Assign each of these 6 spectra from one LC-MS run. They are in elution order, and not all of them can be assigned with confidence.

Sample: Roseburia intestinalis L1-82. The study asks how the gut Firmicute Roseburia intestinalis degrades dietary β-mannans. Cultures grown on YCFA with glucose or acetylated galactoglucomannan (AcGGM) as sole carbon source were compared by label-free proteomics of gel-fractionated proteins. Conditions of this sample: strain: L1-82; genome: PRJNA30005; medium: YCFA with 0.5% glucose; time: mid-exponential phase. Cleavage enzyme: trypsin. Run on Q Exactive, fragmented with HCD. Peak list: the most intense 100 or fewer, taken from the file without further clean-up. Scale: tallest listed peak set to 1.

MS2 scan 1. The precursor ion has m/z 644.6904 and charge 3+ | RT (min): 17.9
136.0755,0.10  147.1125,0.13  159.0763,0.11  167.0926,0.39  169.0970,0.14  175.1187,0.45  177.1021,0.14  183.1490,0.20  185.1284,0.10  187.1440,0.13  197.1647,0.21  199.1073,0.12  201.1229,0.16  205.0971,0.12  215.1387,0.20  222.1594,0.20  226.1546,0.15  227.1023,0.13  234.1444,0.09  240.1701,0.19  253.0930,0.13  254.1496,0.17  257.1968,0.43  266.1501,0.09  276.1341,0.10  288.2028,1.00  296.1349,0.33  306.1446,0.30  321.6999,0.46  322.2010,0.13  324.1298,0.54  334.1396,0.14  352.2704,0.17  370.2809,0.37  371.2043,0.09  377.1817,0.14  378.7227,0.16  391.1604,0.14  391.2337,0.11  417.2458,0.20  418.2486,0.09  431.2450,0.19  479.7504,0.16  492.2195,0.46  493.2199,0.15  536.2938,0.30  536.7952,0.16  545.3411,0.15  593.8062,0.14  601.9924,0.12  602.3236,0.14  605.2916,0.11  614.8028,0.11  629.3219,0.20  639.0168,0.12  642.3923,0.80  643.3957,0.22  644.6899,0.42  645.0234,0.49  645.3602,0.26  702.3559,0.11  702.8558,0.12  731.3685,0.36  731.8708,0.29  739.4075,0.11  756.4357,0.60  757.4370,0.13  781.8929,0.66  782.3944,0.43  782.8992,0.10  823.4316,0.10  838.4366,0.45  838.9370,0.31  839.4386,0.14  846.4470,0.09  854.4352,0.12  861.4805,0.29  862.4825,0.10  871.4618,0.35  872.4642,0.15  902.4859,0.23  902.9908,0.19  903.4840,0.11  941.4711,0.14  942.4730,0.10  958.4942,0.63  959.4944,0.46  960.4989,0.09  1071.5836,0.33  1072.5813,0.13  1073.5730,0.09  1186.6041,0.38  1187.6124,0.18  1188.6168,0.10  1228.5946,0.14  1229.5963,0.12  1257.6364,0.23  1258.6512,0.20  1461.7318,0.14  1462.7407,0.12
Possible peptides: not identified
Neutral mass: 1931.049 Da

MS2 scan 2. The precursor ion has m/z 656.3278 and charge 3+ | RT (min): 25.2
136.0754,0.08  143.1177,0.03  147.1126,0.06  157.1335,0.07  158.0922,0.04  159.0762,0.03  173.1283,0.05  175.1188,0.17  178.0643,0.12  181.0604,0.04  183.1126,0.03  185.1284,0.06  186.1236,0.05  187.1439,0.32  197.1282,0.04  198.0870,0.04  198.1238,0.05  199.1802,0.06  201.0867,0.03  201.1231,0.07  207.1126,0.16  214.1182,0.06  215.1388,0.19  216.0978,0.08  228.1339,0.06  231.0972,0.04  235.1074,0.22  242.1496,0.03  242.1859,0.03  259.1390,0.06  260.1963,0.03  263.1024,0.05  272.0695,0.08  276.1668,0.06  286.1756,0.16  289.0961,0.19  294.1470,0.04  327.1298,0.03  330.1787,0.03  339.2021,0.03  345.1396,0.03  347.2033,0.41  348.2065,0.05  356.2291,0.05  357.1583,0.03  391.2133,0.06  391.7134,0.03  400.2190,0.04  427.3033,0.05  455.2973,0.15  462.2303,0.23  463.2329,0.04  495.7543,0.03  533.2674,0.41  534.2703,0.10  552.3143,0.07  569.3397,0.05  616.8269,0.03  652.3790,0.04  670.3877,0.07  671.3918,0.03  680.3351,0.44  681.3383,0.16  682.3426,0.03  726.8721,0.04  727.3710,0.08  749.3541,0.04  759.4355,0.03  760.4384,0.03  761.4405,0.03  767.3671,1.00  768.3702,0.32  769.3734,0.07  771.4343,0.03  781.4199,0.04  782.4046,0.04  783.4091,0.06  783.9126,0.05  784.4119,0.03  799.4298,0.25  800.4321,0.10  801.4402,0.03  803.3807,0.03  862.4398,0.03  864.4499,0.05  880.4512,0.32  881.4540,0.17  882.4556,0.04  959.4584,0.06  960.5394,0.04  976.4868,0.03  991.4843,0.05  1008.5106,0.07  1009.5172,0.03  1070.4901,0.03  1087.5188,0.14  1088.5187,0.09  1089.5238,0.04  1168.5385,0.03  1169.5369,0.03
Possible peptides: {"KINVNTEC[+57.0215]QLSFADATR": 0.99}
Modified residues: carbamidomethylation on C8 | Chemical formula: C82H135N25O29S | Theoretical neutral mass: 1965.9578 Da | Mass error: +1.9 ppm | Matched intensity: 77% | Backbone bonds with an ion: 15 of 16 | Neutral mass: 1965.962 Da | Cleavage: one end was not made by the enzyme | Order not fixed by the main ion series: K1-I2
Annotated peaks: 158.0922 = y1-NH3 | 173.1283 = internal LS-CO | 175.1188 = y1 | 183.1126 = internal LS-H2O | 186.1236 = internal NV-CO | 198.0870 = internal NT-H2O | 201.1231 = internal LS | 207.1126 = internal SF-CO | 214.1182 = internal NV | 216.0978 = internal NT | 228.1339 = internal IN | 231.0972 = internal TE | 235.1074 = internal SF | 242.1496 = internal QL | 242.1859 = b2 | 259.1390 = y2-NH3 | 276.1668 = y2 | 289.0961 = internal C[+57.0215]Q | 327.1298 = internal NTE-H2O | 330.1787 = y3-NH3 | 339.2021 = b3-NH3 | 345.1396 = internal NTE | 347.2033 = y3 | 348.2065 = y3+i | 356.2291 = b3 | 391.2133 = b7-H2O(2+) | 391.7134 = b7-H2O(2+)+i | 400.2190 = b7(2+) | 427.3033 = a4 | 455.2973 = b4 | 462.2303 = y4 | 463.2329 = y4+i | 495.7543 = y9-H2O(2+) | 533.2674 = y5 | 534.2703 = y5+i | 552.3143 = b5-NH3 | 569.3397 = b5 | 652.3790 = b6-H2O | 670.3877 = b6 | 671.3918 = b6+i | 680.3351 = y6 | 681.3383 = y6+i | 682.3426 = y6+2i | 749.3541 = y7-H2O | 767.3671 = y7 | 768.3702 = y7+i | 769.3734 = y7+2i | 771.4343 = a7 | 781.4199 = b7-H2O | 782.4046 = b7-NH3 | 799.4298 = b7 | 800.4321 = b7+i | 801.4402 = b7+2i | 862.4398 = y8-H2O | 880.4512 = y8 | 881.4540 = y8+i | 882.4556 = y8+2i | 959.4584 = b8 | 991.4843 = y9-NH3 | 1008.5106 = y9 | 1009.5172 = y9+i | 1070.4901 = b9-NH3 | 1087.5188 = b9 | 1088.5187 = b9+i | 1089.5238 = b9+2i | 1168.5385 = y10 | 1169.5369 = y10+i

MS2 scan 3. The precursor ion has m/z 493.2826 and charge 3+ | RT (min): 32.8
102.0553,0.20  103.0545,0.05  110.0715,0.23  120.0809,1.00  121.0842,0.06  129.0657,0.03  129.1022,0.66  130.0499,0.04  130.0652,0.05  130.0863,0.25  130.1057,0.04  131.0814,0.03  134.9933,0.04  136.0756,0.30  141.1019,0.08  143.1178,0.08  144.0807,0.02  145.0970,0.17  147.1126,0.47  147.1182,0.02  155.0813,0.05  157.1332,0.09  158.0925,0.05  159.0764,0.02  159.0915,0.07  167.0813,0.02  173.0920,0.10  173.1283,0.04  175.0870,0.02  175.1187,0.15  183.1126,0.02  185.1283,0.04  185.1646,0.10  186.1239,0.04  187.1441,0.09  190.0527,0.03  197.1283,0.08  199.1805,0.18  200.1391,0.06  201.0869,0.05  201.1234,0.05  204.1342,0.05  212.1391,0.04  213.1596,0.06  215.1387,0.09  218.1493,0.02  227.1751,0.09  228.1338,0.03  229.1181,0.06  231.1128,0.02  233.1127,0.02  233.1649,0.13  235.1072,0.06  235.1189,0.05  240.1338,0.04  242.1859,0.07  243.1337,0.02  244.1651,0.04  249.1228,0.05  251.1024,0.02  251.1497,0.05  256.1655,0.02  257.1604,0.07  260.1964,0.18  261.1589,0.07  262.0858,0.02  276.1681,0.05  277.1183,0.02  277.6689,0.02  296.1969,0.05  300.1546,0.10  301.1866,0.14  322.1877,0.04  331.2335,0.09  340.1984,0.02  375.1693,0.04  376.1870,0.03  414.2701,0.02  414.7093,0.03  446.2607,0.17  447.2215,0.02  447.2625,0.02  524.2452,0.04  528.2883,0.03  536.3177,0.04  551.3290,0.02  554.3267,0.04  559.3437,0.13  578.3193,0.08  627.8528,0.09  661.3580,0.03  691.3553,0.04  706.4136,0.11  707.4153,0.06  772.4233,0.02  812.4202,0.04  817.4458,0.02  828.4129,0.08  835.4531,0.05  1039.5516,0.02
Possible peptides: {"[+57.0215]-AKLTTAEFIDAIK": 0.50, "AK[+57.0215]LTTAEFIDAIK": 0.10, "something else": 0.40}
Same sequence; the site is what is uncertain.
Neutral mass: 1476.826 Da
Annotated peaks, taking the likeliest candidate: 102.0553 = Imm-E | 120.0809 = b2-H2O(2+) | 129.0657 = b1 | 129.1022 = y1-H2O | 130.0863 = y1-NH3 | 147.1126 = y1 | 240.1338 = b2-NH3 | 242.1859 = y2-H2O | 257.1604 = b2 | 260.1964 = y2 | 277.6689 = b5-H2O(2+) | 300.1546 = internal IDA | 331.2335 = y3 | 376.1870 = internal FID | 446.2607 = y4 | 447.2215 = internal FIDA | 447.2625 = y4+i | 554.3267 = b5-H2O | 559.3437 = y5 | 706.4136 = y6 | 707.4153 = y6+i | 772.4233 = b7 | 817.4458 = y7-H2O | 835.4531 = y7

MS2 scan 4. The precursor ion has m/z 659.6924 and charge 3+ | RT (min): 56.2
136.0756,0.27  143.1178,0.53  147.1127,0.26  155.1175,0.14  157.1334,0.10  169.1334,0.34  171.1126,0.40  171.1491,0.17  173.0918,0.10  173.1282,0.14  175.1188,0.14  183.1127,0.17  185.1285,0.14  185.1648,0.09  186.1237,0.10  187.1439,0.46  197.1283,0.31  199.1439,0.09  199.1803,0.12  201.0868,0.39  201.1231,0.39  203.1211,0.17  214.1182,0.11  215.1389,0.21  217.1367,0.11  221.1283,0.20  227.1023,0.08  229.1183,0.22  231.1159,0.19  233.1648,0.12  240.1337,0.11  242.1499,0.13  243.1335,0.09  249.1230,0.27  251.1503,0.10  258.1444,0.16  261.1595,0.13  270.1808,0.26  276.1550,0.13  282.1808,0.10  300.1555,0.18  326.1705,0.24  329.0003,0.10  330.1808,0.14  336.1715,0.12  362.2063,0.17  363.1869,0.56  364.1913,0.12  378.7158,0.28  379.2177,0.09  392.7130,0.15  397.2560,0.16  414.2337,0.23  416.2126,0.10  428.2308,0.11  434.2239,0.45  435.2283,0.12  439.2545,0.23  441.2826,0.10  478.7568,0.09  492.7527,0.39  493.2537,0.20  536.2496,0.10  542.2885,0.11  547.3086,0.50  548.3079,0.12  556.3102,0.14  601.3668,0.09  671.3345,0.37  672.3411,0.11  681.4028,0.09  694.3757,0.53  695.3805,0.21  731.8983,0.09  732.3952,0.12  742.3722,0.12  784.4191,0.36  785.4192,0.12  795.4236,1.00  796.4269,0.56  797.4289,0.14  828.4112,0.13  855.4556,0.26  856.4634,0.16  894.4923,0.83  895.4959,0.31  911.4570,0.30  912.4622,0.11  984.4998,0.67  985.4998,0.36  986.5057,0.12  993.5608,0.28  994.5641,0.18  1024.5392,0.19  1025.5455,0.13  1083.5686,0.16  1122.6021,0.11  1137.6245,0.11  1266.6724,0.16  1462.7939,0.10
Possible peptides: {"VGK[+57.0215]VDDIAEVVTFLASEK": 0.30, "[+57.0215]-VGKVDDIAEVVTFLASEK": 0.30, "something else": 0.40}
Same sequence; the site is what is uncertain.
Neutral mass: 1976.055 Da
Annotated peaks, taking the likeliest candidate: 147.1127 = y1 | 157.1334 = internal IA-CO | 171.1491 = internal VV-CO | 173.0918 = y3-H2O(2+) | 173.1282 = internal VT-CO | 183.1127 = internal VT-H2O | 185.1285 = internal IA | 199.1439 = internal VV | 201.0868 = internal AE | 201.1231 = internal VT | 221.1283 = internal TF-CO | 229.1183 = internal DI | 233.1648 = internal FL-CO | 249.1230 = internal TF | 258.1444 = y2-H2O | 261.1595 = internal FL | 276.1550 = y2 | 300.1555 = internal DIA | 336.1715 = b6(2+) | 362.2063 = internal TFL | 363.1869 = y3 | 364.1913 = y3+i | 392.7130 = b7(2+) | 416.2126 = y4-H2O | 428.2308 = b8(2+) | 434.2239 = y4 | 435.2283 = y4+i | 441.2826 = b4 | 492.7527 = b9(2+) | 493.2537 = b9(2+)+i | 542.2885 = b10(2+) | 547.3086 = y5 | 548.3079 = y5+i | 556.3102 = b5 | 671.3345 = b6 | 672.3411 = b6+i | 694.3757 = y6 | 695.3805 = y6+i | 784.4191 = b7 | 785.4192 = b7+i | 795.4236 = y7 | 796.4269 = y7+i | 797.4289 = y7+2i | 855.4556 = b8 | 856.4634 = b8+i | 894.4923 = y8 | 895.4959 = y8+i | 984.4998 = b9 | 985.4998 = b9+i | 986.5057 = b9+2i | 993.5608 = y9 | 994.5641 = y9+i | 1083.5686 = b10 | 1122.6021 = y10

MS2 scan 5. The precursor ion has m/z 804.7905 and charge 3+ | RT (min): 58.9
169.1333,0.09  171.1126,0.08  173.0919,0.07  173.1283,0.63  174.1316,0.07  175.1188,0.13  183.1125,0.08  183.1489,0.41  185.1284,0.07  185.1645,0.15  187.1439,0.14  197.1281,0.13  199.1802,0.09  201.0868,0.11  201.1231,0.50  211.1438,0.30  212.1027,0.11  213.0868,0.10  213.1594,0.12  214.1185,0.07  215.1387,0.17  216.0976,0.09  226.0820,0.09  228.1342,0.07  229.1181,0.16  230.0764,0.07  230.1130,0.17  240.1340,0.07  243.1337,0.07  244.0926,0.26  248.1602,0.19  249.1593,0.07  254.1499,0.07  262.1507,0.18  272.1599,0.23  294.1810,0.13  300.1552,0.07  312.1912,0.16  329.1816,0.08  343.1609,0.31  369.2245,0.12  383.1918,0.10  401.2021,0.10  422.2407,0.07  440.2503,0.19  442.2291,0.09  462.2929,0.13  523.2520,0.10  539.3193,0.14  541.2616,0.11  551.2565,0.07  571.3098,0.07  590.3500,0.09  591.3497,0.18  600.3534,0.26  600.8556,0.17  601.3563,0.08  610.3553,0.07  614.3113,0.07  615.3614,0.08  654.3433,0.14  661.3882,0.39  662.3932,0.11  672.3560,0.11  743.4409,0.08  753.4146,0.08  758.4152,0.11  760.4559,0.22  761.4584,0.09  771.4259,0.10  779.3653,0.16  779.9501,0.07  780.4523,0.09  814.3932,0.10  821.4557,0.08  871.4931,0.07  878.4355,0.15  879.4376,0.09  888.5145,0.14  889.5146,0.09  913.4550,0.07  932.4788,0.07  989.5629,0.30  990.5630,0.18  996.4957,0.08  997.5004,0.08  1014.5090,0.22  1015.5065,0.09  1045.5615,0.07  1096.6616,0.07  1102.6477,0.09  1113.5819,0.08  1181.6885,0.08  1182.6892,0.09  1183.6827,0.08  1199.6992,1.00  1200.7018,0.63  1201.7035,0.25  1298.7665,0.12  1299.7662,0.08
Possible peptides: {"SIAETGLVNEVVPLTQVAQTITK as its M+1 isotope": 0.99}
Modified residues: none | Chemical formula: C106H183N27O36 | Theoretical neutral mass: 2410.3319 Da | Matched intensity: 82% | Backbone bonds with an ion: 16 of 22 | Neutral mass: 2411.350 Da (M+1 peak) | Order not fixed by the main ion series: S1-I2, T5-L7, N9-E10, T20-I21, T22-K23
Annotated peaks: 169.1333 = internal VP-CO | 171.1126 = internal GL | 173.0919 = internal AE-CO | 173.1283 = a2 | 174.1316 = a2+i | 183.1125 = b2-H2O | 183.1489 = internal PL-CO | 185.1284 = internal IA | 185.1645 = internal LV-CO | 187.1439 = internal LT-CO | 197.1281 = internal VP | 201.0868 = internal AE | 201.1231 = b2 | 211.1438 = internal PL | 212.1027 = internal TQ-H2O | 213.1594 = internal LV | 214.1185 = internal VN | 215.1387 = internal LT | 216.0976 = internal NE-CO | 226.0820 = internal NE-H2O | 228.1342 = internal QV | 229.1181 = internal EV | 230.1130 = internal TQ | 244.0926 = internal NE | 248.1602 = y2 | 254.1499 = b3-H2O | 272.1599 = b3 | 294.1810 = internal PLT-H2O | 312.1912 = internal PLT | 329.1816 = internal TQV | 343.1609 = internal VNE | 383.1918 = b4-H2O | 401.2021 = b4 | 440.2503 = internal PLTQ | 442.2291 = internal VNEV | 462.2929 = y4 | 539.3193 = internal PLTQV | 541.2616 = b6-H2O | 590.3500 = y5 | 591.3497 = y11-H2O(2+) | 600.3534 = y11(2+) | 600.8556 = y11(2+)+i | 601.3563 = y11(2+)+2i | 610.3553 = internal PLTQVA | 654.3433 = b7-H2O | 661.3882 = y6 | 662.3932 = y6+i | 672.3560 = b7 | 753.4146 = b8-H2O | 760.4559 = y7 | 761.4584 = y7+i | 771.4259 = b8 | 871.4931 = y8-NH3 | 888.5145 = y8 | 889.5146 = y8+i | 989.5629 = y9 | 990.5630 = y9+i | 996.4957 = b10-H2O | 997.5004 = b10-H2O+i | 1014.5090 = b10 | 1015.5065 = b10+i | 1102.6477 = y10 | 1113.5819 = b11 | 1181.6885 = y11-H2O | 1182.6892 = y11-H2O+i | 1183.6827 = y11-H2O+2i | 1199.6992 = y11 | 1200.7018 = y11+i | 1201.7035 = y11+2i | 1298.7665 = y12 | 1299.7662 = y12+i

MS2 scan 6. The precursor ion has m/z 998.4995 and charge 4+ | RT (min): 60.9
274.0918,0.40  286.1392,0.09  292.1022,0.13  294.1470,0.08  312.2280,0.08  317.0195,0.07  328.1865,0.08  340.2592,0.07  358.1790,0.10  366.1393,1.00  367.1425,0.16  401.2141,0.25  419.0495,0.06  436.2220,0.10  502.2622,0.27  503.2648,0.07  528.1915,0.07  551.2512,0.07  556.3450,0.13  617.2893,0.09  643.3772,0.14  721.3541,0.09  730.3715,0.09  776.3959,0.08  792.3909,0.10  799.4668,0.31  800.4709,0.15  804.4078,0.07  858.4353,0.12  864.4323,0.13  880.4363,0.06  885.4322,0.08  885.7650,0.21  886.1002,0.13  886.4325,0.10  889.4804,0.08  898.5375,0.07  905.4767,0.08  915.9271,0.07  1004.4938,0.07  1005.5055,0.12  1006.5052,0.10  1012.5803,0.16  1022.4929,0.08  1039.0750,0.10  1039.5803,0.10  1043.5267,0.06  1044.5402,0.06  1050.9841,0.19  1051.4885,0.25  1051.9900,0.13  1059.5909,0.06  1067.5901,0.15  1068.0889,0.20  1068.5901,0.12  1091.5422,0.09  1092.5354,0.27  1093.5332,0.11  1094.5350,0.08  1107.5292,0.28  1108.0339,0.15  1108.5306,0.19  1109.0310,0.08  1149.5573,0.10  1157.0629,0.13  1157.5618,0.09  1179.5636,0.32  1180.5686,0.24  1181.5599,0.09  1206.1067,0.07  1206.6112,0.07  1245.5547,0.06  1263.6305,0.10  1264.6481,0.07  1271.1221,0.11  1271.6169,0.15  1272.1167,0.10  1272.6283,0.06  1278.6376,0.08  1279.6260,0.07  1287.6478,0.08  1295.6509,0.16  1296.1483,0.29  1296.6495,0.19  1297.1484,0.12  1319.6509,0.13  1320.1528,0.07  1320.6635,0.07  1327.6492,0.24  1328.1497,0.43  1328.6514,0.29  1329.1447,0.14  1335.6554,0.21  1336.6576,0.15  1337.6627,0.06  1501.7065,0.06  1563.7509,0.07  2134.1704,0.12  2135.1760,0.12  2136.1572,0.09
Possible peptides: {"SNYANMKEELHAIGVN[+0.9840]GVDGIVLDLGVSSFQLDTPER as its M+2 isotope": 0.80, "SNYAN[+0.9840]MKEELHAIGVNGVDGIVLDLGVSSFQLDTPER as its M+2 isotope": 0.05}
Neutral mass: 3989.969 Da (M+2 peak)
Annotated peaks, taking the likeliest candidate: 286.1392 = internal DGI | 328.1865 = internal VLD | 401.2141 = y3 | 502.2622 = y4 | 503.2648 = y4+i | 617.2893 = y5 | 730.3715 = y6 | 858.4353 = y7 | 885.4322 = b25(3+) | 885.7650 = b25(3+)+i | 886.1002 = b25(3+)+2i | 886.4325 = b25(3+)+3i | 1005.5055 = y8 | 1006.5052 = y8+i | 1022.4929 = b19(2+) | 1050.9841 = b20(2+) | 1051.4885 = b20(2+)+i | 1051.9900 = b20(2+)+2i | 1092.5354 = y9 | 1093.5332 = y9+i | 1094.5350 = y9+2i | 1107.5292 = b21(2+) | 1108.0339 = b21(2+)+i | 1108.5306 = b21(2+)+2i | 1109.0310 = b21(2+)+3i | 1157.0629 = b22(2+) | 1157.5618 = b22(2+)+i | 1179.5636 = y10 | 1180.5686 = y10+i | 1271.1221 = b24(2+) | 1271.6169 = b24(2+)+i | 1272.1167 = b24(2+)+2i | 1272.6283 = b24(2+)+3i | 1278.6376 = y11 | 1327.6492 = b25(2+) | 1328.1497 = b25(2+)+i | 1328.6514 = b25(2+)+2i | 1329.1447 = b25(2+)+3i | 1335.6554 = y12 | 1336.6576 = y12+i | 1337.6627 = y12+2i | 1501.7065 = b13 | 1563.7509 = y14